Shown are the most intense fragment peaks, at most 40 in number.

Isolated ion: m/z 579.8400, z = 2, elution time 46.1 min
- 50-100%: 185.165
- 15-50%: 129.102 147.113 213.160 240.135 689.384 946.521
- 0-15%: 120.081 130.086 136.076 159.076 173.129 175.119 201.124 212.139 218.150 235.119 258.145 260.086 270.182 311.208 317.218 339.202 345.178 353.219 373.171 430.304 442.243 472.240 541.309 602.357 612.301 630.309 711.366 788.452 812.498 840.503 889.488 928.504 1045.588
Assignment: IVGTVSGDLVAK
Match probability: 0.99
Mods: none; Chemical formula: C51H91N13O17; Calculated mass: 1157.6656 Da; Explained intensity: 77%; Backbone bonds with an ion: 10 of 11; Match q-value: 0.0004; Neutral mass: 1157.665 Da; Order taken from the database: G7-D8
Fragment annotation: 129.102 (y1-H2O), 130.086 (y1-NH3), 147.113 (y1), 159.076 (int(GT)), 185.165 (a2), 201.124 (y2-NH3), 213.160 (b2), 218.150 (y2), 240.135 (int(VGT-H2O)), 258.145 (int(VGT)), 260.086 (int(SGD)), 270.182 (b3), 317.218 (y3), 345.178 (int(GTVS)), 353.219 (b4-H2O), 373.171 (int(SGDL)), 430.304 (y4), 602.357 (y6), 689.384 (y7), 711.366 (b8-H2O), 788.452 (y8), 928.504 (y10-H2O), 946.521 (y10), 1045.588 (y11)

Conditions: Recorded for this sample: organism: Clostridium kluyveri-dominated enrichment culture; material: cell pellet; medium: mineral medium. Peptides were produced with trypsin as the protease. Fragmentation by HCD; spectra measured on Q Exactive.